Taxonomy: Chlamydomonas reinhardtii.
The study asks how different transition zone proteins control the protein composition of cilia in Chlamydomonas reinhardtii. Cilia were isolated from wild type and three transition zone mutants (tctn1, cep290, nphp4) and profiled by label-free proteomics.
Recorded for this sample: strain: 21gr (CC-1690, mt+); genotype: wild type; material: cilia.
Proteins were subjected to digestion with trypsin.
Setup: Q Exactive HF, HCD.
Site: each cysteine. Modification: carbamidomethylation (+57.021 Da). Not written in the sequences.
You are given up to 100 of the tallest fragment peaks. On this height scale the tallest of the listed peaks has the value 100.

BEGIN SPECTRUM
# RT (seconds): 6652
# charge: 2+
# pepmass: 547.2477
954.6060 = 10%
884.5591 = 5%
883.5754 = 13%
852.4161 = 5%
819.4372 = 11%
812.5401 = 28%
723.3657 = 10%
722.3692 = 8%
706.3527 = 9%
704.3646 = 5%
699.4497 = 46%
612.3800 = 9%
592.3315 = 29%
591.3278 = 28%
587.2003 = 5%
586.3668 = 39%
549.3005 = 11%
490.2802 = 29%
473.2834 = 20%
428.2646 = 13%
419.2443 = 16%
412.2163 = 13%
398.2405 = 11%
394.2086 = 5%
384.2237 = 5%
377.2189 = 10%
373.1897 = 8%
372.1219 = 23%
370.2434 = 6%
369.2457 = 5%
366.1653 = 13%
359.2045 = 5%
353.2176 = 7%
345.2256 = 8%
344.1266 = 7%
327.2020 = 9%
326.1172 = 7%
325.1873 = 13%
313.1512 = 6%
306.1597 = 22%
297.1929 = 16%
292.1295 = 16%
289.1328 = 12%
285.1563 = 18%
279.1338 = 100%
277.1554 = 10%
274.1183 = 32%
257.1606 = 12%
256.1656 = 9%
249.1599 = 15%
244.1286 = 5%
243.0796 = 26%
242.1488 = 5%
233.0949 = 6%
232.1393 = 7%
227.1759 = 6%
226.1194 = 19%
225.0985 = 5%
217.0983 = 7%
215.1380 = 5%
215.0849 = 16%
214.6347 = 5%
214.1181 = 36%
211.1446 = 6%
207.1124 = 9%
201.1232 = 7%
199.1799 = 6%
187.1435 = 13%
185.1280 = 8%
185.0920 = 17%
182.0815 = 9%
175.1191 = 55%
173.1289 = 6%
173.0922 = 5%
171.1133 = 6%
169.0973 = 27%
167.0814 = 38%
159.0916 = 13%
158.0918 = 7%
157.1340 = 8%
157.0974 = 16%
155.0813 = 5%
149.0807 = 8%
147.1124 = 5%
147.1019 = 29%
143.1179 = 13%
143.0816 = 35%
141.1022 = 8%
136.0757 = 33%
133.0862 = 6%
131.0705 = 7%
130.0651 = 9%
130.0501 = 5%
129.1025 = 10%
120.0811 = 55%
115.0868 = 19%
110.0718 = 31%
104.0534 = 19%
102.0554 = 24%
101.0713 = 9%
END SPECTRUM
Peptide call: (pyro)-QMEMTAIMR
Assignment confidence: 0.99
Mods: cyclisation to pyroglutamate on the N-terminus | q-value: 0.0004 | Measured neutral mass: 1092.481 Da | Stretches of unproven order: Q1-M2
Marked peaks: {"Imm-Q": 101.07, "Imm-E": 102.06, "Imm-M": 104.05, "y1-NH3": 158.09, "y1": 175.12, "a2": 215.08, "b2": 243.08, "y2-NH3": 289.13, "y2": 306.16, "a3": 344.13, "b3": 372.12, "y3": 419.24, "y4": 490.28, "y5": 591.33, "y6-H2O": 704.36, "y6": 722.37}